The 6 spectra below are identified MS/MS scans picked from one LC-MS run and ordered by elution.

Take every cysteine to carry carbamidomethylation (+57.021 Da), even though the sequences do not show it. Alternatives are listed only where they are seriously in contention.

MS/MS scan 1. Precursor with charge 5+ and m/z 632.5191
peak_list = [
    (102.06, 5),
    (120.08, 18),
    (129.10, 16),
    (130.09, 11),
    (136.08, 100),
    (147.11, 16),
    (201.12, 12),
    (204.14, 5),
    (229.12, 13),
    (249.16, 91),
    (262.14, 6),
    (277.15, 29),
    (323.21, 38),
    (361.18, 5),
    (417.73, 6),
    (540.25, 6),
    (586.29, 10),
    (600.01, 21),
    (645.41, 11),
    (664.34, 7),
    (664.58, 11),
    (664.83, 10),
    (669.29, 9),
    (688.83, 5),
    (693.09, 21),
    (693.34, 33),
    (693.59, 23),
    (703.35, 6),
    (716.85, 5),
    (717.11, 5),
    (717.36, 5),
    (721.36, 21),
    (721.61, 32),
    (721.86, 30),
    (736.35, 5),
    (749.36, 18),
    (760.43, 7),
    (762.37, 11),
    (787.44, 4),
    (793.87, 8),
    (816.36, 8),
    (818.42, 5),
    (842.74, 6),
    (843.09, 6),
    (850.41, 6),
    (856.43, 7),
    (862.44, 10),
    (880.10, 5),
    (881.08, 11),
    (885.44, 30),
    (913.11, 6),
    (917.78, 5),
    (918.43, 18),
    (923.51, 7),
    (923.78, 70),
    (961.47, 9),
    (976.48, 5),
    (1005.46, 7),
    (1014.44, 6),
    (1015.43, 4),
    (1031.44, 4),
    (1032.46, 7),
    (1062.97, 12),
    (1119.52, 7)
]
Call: IYIDSNNNPERFLRENPYYDSRVVGK
Confidence in the match: 90%
Alternative assignments: -
Share of listed intensity explained: 51%; Source protein: Clathrin heavy chain 1 (CLTC, Q00610); Protein's organism: Homo sapiens
Matched peaks:
* 102.06 = immonium E
* 120.08 = immonium F
* 129.10 = y1-H2O
* 130.09 = y1-NH3
* 136.08 = immonium Y
* 147.11 = y1
* 201.12 = internal-ID-CO
* 204.14 = y2
* 229.12 = internal-ID
* 249.16 = a2
* 277.15 = b2
* 323.21 = y6++
* 645.41 = y6
* 760.43 = y7
* 818.42 = y20+++
* 856.43 = y21+++
* 885.44 = y22+++
* 923.78 = y23+++
* 961.47 = y24+++

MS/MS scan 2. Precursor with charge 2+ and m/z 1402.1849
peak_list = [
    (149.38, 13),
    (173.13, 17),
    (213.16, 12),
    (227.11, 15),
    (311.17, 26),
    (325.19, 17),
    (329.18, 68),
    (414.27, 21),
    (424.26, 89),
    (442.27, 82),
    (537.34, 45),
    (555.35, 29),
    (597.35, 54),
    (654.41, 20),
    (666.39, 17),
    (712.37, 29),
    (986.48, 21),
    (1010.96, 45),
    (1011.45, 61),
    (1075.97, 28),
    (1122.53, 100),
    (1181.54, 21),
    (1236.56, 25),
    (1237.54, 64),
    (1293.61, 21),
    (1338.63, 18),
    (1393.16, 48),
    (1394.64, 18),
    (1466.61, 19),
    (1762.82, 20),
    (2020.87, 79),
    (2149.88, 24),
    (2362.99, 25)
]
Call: TVAGIIVEPIQSEGGDN(deam)HASDDFFRK
Confidence in the match: 90%
Alternative assignments: -
Share of listed intensity explained: 75%; Source protein: 4-aminobutyrate aminotransferase, mitochondrial (ABAT, P80404); Protein's organism: Homo sapiens
Matched peaks:
* 173.13 = a2
* 213.16 = internal-IV
* 311.17 = b4-H2O
* 329.18 = b4
* 414.27 = a5
* 424.26 = b5-H2O
* 442.27 = b5
* 537.34 = b6-H2O
* 555.35 = b6
* 597.35 = y4
* 654.41 = b7
* 712.37 = y5
* 1010.96 = y18++
* 1122.53 = y9
* 1181.54 = y21++
* 1237.54 = y10
* 1293.61 = y24-NH3++
* 1393.16 = precursor-H2O++
* 1466.61 = y13
* 2020.87 = y18

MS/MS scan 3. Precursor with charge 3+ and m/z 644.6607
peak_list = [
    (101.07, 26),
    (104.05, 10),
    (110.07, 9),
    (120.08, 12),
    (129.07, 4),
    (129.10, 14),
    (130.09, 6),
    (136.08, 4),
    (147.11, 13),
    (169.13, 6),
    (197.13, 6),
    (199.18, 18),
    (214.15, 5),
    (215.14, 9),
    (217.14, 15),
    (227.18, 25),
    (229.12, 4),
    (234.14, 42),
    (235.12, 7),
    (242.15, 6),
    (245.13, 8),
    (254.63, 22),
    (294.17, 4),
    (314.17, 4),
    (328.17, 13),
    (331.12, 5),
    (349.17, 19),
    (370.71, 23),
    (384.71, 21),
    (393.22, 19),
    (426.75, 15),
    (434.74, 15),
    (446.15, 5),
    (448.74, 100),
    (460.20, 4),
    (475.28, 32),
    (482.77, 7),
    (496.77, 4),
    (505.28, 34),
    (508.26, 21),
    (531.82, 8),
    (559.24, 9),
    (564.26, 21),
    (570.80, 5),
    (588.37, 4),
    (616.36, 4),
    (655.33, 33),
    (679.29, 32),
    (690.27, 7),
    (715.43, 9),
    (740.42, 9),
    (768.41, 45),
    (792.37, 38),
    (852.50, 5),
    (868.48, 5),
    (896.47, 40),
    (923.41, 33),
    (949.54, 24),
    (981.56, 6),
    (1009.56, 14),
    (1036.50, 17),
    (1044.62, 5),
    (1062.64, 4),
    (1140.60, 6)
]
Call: HRVDFLQLMIDSQN(deam)SK
Confidence in the match: 99%
Alternative assignments: -
Share of listed intensity explained: 72%
Matched peaks:
* 101.07 = immonium Q
* 104.05 = immonium M
* 110.07 = immonium H
* 120.08 = immonium F
* 129.10 = y1-H2O
* 130.09 = y1-NH3
* 147.11 = y1
* 214.15 = internal-LQ-CO
* 217.14 = internal-LM-CO
* 229.12 = internal-ID
* 234.14 = y2
* 242.15 = internal-LQ
* 245.13 = internal-LM
* 254.63 = b4++
* 294.17 = b2
* 328.17 = b5++
* 331.12 = internal-DSQ
* 349.17 = y3
* 384.71 = b6++
* 446.15 = internal-DSQN(deam)
* 448.74 = b7++
* 460.20 = y4-NH3
* 496.77 = b8-NH3++
* 505.28 = b8++
* 508.26 = b4
* 564.26 = y5
* 570.80 = b9++
* 655.33 = b5
* 679.29 = y6
* 740.42 = a6
* 768.41 = b6
* 792.37 = y7
* 896.47 = b7
* 923.41 = y8
* 981.56 = a8
* 1009.56 = b8
* 1036.50 = y9
* 1140.60 = b9

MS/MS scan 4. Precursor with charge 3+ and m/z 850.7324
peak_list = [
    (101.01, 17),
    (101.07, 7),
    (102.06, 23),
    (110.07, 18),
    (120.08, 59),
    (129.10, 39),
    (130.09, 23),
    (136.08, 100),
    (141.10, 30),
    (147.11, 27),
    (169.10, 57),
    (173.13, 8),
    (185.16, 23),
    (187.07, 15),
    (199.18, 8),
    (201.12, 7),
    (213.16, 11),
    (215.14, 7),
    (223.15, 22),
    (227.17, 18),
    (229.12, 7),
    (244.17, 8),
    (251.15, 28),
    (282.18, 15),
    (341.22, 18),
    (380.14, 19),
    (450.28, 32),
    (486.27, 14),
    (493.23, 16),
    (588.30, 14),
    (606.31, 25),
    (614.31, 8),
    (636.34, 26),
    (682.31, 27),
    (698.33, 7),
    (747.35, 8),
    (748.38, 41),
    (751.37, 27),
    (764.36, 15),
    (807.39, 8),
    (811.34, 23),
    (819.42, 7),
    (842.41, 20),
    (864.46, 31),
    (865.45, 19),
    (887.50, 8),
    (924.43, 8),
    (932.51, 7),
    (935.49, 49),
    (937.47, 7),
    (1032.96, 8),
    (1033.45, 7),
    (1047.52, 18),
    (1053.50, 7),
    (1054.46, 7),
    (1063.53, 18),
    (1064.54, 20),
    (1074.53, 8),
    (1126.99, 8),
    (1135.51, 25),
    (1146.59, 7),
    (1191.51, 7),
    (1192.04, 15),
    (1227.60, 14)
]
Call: PALGFYDTSEENYQALDADFRK
Confidence in the match: 90%
Alternative assignments: -
Share of listed intensity explained: 51%; Source protein: Cell division cycle 5-like protein (CDC5L, Q99459); Protein's organism: Homo sapiens
Matched peaks:
* 101.07 = immonium Q
* 102.06 = immonium E
* 120.08 = immonium F
* 129.10 = y1-H2O
* 130.09 = y1-NH3
* 136.08 = immonium Y
* 141.10 = a2
* 147.11 = y1
* 169.10 = b2
* 187.07 = internal-DA
* 201.12 = internal-LD-CO
* 229.12 = internal-LD
* 282.18 = b3
* 380.14 = internal-YDT
* 450.28 = y3
* 486.27 = b5
* 636.34 = y5
* 751.37 = y6
* 764.36 = b7
* 864.46 = y7
* 935.49 = y8
* 1032.96 = y17++

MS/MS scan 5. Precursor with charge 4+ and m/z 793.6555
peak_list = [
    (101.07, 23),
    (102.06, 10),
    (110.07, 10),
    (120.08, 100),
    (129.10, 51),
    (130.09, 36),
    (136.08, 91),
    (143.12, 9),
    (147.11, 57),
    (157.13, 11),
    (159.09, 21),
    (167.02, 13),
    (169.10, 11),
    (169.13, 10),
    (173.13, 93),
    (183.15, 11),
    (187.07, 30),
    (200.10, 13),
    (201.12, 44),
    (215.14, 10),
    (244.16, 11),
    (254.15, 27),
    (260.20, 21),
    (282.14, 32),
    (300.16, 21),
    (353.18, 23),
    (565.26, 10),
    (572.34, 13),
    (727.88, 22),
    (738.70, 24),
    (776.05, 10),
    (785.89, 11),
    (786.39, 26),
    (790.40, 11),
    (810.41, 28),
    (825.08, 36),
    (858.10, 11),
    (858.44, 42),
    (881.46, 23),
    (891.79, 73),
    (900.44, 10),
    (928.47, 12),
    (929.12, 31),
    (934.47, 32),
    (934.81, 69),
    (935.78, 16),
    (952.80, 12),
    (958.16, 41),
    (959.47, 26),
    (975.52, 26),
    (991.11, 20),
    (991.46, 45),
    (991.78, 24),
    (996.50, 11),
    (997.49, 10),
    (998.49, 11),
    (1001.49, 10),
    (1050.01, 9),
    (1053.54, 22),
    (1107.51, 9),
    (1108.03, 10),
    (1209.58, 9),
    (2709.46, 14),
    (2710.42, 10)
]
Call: EGIAQTVFLGLNRSDYMFQRSADGSPALK
Confidence in the match: 90%
Alternative assignments: -
Share of listed intensity explained: 59%; Source protein: Glutathione synthetase (GSS, P48637); Protein's organism: Homo sapiens
Matched peaks:
* 101.07 = immonium Q
* 102.06 = a1
* 120.08 = immonium F
* 129.10 = y1-H2O
* 130.09 = y1-NH3
* 136.08 = immonium Y
* 147.11 = y1
* 169.10 = internal-PA
* 173.13 = internal-TV-CO
* 187.07 = b2
* 200.10 = internal-AQ
* 201.12 = internal-TV
* 260.20 = y2
* 282.14 = b3-H2O
* 300.16 = b3
* 353.18 = b4-H2O
* 572.34 = y6
* 776.05 = y21+++
* 785.89 = y14++
* 825.08 = y22+++
* 858.10 = y23+++
* 891.79 = y24+++
* 934.47 = y25+++
* 934.81 = y25+++ isotope
* 958.16 = y26+++

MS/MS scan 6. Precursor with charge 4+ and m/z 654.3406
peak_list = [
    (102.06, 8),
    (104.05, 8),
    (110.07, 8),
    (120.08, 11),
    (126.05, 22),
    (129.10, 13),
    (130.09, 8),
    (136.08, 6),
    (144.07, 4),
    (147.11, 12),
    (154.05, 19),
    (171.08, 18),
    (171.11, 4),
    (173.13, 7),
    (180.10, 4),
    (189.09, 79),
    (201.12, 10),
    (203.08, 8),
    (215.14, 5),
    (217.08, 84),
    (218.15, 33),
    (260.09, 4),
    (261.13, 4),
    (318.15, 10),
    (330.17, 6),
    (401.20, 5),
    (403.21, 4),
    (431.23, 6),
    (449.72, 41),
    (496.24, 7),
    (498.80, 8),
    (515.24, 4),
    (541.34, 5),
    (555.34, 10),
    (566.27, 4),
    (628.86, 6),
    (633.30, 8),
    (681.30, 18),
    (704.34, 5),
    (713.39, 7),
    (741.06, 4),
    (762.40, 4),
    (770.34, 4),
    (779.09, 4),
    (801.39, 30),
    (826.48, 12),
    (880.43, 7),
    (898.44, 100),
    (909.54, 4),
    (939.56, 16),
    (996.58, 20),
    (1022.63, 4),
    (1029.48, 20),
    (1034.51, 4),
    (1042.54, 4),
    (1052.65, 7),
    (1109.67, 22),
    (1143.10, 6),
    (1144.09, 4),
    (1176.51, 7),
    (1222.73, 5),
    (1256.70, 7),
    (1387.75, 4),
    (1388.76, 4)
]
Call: SEISGDLARLILGLM(ox)MPPAHYDAK
Confidence in the match: 99%
Alternative assignments: -
Share of listed intensity explained: 69%; Source protein: Annexin A6 (ANXA6, P08133); Protein's organism: Homo sapiens
Matched peaks:
* 102.06 = immonium E
* 104.05 = immonium M
* 110.07 = immonium H
* 129.10 = y1-H2O
* 130.09 = y1-NH3
* 136.08 = immonium Y
* 147.11 = y1
* 171.11 = internal-LG
* 189.09 = a2
* 201.12 = y2-NH3
* 217.08 = b2
* 218.15 = y2
* 260.09 = internal-SGD
* 261.13 = internal-LM(ox)
* 318.15 = internal-GLM(ox)
* 330.17 = b3
* 401.20 = y7++
* 403.21 = internal-PPAH
* 431.23 = internal-LGLM(ox)
* 449.72 = y8++
* 496.24 = y4
* 515.24 = y9++
* 633.30 = y5
* 681.30 = internal-PPAHYD
* 704.34 = y6
* 762.40 = y21+++
* 801.39 = y7
* 880.43 = y8-H2O
* 898.44 = y8
* 1029.48 = y9
* 1042.54 = b10
* 1143.10 = y21++
* 1176.51 = y10

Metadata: The sample material stems from Homo sapiens. Conditions of this sample: method: Q Exactive, LC-MS/MS. Digestion: trypsin. Fragmentation | HCD.